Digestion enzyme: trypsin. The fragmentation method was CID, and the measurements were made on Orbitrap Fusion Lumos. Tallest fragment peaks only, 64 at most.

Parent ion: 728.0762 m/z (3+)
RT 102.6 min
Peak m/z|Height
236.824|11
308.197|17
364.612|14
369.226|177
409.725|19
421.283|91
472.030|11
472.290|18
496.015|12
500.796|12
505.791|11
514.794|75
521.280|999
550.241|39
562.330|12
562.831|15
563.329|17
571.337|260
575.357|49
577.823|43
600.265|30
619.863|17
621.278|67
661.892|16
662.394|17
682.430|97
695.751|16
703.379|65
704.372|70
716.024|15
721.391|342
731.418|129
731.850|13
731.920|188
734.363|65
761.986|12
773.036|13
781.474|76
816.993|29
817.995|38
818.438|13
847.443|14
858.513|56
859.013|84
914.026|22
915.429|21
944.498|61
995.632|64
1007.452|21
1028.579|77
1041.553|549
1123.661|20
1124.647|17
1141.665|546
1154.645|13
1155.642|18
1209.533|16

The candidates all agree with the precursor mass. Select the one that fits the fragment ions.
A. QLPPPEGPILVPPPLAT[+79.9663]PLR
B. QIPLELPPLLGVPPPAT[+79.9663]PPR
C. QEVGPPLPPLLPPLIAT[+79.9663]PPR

Answer: C (QEVGPPLPPLLPPLIAT[+79.9663]PPR). Number of matched b and y ions: 5 for A, 3 for B and 15 for C.

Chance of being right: 99%
Fragment assignments:
m/z 308.197: internal-PPL
m/z 369.226: y(3)
m/z 421.283: internal-LPPL
m/z 472.290: y(9)-H3PO4++
m/z 521.280: y(9)++
m/z 550.241: y(4)
m/z 577.823: y(10)++
m/z 621.278: y(5)
m/z 682.430: y(13)-H3PO4++
m/z 703.379: b(7)-H2O
m/z 721.391: b(7)
m/z 731.418: y(13)++
m/z 731.920: y(13)++ isotope
m/z 734.363: y(6)
m/z 818.438: b(8)
m/z 847.443: y(7)
m/z 944.498: y(8)
m/z 1028.579: b(10)
m/z 1041.553: y(9)
m/z 1123.661: b(11)-H2O
m/z 1124.647: b(11)-NH3
m/z 1141.665: b(11)
m/z 1154.645: y(10)
m/z 1155.642: y(10) isotope